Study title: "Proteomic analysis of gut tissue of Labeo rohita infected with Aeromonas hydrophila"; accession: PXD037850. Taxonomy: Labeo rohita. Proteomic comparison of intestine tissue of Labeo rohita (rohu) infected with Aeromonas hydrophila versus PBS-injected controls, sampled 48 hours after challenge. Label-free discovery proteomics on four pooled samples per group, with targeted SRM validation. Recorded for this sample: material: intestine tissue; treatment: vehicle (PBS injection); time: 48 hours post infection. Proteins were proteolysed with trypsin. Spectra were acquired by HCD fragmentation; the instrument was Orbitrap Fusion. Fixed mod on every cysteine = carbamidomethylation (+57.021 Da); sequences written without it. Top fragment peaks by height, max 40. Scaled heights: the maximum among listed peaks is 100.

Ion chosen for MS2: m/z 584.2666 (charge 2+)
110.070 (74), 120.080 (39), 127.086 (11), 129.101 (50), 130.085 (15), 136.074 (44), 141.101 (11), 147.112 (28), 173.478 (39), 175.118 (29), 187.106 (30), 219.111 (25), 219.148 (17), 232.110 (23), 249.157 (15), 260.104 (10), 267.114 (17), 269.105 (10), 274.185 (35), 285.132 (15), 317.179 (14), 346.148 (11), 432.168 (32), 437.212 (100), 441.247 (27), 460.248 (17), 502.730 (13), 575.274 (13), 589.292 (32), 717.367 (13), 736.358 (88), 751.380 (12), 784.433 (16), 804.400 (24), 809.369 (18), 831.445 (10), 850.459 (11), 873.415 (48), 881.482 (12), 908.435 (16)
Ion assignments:
175.118: y1 +R
274.185: y2 +V
460.248: y4 +GE
589.292: y5 +E
736.358: y6 +F
873.415: y7 +H
437.212: y7^2
502.730: y8^2 +M
432.168: b3 +YMH
267.114: a2
269.105: int. MH
285.132: int. HF
110.070: imm H
120.080: imm F
136.074: imm Y
Best match: YMHFEGEVR [99%]
Modified residues: none | Monoisotopic mass: 1166.5179 Da | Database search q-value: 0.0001 | From protein: Galectin (H4Q32_010171, A0ABQ8MU38) | Location: 153-161 | Taxon: Labeo rohita | Precursor neutral mass: 1166.519 Da | Order taken from the database: G6-E7